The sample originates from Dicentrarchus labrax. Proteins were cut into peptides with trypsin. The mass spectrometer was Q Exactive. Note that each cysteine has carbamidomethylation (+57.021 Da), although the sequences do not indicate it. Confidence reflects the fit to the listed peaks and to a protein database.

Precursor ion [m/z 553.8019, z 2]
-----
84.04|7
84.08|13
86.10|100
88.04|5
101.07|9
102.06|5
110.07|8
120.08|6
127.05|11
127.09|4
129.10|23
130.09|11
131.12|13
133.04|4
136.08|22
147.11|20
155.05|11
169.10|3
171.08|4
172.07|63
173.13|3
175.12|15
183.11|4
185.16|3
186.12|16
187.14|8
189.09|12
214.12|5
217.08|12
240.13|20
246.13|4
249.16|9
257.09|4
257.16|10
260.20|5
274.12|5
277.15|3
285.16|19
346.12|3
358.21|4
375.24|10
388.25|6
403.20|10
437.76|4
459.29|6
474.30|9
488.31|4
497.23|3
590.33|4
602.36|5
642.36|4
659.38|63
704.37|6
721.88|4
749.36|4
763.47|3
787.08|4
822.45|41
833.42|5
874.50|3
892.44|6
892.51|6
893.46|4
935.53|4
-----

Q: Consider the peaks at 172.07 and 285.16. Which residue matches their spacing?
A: The two peaks differ by 113.09; this matches leucine or isoleucine (L/I), residue mass 113.08.

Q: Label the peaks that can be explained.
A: {"y1+": 175.12, "y3+": 375.24, "y4+": 474.30, "y5+": 602.36, "y6+": 659.38, "y7+": 822.45, "y8+": 935.53, "b2+": 172.07, "b3+": 285.16, "b8+": 833.42, "y3-NH3+": 358.21, "y6-NH3+": 642.36, "b2-NH3+": 155.05, "a3+": 257.16, "internal LY-CO": 249.16, "internal LY": 277.15, "imm Q-NH3": 84.04, "imm L/I": 86.10, "imm Q": 101.07, "imm Y": 136.08}

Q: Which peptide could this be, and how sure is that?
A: GNLYGQVTVR
Confidence in the match: almost certain

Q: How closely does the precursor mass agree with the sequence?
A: The deviation from the calculated m/z of 553.8013 is +1.1 ppm.